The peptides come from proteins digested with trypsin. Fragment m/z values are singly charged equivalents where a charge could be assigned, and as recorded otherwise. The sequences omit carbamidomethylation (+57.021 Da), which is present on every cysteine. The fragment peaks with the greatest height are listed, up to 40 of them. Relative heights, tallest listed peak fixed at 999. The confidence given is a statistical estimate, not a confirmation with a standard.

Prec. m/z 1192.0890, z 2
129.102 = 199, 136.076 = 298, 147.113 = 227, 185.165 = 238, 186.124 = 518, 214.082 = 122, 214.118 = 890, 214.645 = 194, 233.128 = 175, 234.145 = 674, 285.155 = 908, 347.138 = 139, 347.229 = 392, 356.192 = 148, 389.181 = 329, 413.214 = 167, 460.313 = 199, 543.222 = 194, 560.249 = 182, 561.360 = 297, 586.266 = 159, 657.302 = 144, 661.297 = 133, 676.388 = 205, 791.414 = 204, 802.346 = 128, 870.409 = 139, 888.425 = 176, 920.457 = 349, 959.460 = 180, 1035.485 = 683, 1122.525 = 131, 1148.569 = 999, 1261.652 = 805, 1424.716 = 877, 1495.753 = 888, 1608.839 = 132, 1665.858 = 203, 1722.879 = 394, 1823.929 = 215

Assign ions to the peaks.
y(1)-H2O (129.102); Y immonium (136.076); y(1) (147.113); a(2) (186.124); b(2) (214.118); y(2) (234.145); b(3) (285.155); int. AAGM(+15.99) (347.138); y(3) (347.229); b(4) (356.192); b(5) (413.214); y(4) (460.313); b(6)-NH3 (543.222); b(6) (560.249); y(5) (561.360); b(7) (661.297); y(6) (676.388); y(7) (791.414); b(10)-H2O (870.409); b(10) (888.425); y(8) (920.457); b(11) (959.460); y(9) (1035.485); b(12) (1122.525); y(10) (1148.569); y(11) (1261.652); y(12) (1424.716); y(13) (1495.753); y(14) (1608.839); y(15) (1665.858); y(16) (1722.879); y(17) (1823.929)

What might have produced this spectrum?
NVAAGM(+15.99)TGGLAYILDEDDTLISK
Est. probability: 99%

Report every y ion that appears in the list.
y1, y2, y3, y4, y5, y6, y7, y8, y9, y10, y11, y12, y13, y14, y15, y16 and y17.

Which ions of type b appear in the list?
b2, b3, b4, b5, b6, b7, b10, b11 and b12.

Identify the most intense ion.
You are looking at y(10) at m/z 1148.569, which corresponds to the last 10 residues (LDEDDTLISK), charge 1+.

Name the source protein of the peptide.
glutamate synthase (ferredoxin) (LOC104241431, A0A1U7Y601, Nicotiana sylvestris), residues 1517 to 1539; number of other genes with the same peptide: 2.